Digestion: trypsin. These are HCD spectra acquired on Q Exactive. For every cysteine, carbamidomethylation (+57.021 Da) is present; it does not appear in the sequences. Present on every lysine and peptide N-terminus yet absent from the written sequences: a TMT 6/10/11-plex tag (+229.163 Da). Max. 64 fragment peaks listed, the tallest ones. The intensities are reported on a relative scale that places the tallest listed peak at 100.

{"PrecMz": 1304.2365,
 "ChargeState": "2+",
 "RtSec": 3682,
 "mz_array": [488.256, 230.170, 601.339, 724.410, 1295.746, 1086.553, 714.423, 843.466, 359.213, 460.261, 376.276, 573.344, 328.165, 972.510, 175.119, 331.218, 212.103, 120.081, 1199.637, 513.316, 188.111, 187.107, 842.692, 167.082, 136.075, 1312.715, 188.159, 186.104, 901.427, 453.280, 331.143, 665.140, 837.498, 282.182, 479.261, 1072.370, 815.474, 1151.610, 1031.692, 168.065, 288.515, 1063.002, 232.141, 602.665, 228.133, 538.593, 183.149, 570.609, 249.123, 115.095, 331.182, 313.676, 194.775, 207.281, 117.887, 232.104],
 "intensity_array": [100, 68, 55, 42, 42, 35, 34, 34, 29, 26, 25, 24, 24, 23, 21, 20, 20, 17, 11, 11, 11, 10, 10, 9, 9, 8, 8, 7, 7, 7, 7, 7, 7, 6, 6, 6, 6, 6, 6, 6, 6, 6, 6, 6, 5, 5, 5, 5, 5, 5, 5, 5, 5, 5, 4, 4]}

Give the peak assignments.
ion	m/z
y1+	175.119
y2+	232.141
y5+	513.316
y7+	724.410
y8+	837.498
y12+	1295.746
b1+	359.213
b2+	488.256
b3+	601.339
b4+	714.423
b5+	843.466
b6+	972.510
b7+	1086.553
b8+	1199.637
b9+	1312.715
a1+	331.218
a2+	460.261
a3+	573.344
a5+	815.474
PN internal	212.103
NL internal	228.133
FT internal	249.123
PLA internal	282.182
immonium F	120.081
whole tag	230.170

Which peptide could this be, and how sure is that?
EEILEENLLPFTIIPNPLAGR - 99%

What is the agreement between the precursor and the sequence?
Calculated m/z: 1304.2334; error: +2.4 ppm.

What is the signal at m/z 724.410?
mz=724.410; ion=y7+; description=the last 7 residues (PNPLAGR), charge 1+

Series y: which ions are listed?
y1, y2, y5, y7, y8 and y12.

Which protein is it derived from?
Histidine-rich calcium-binding protein (Hrc, Q9WVE4), residues 613 to 633.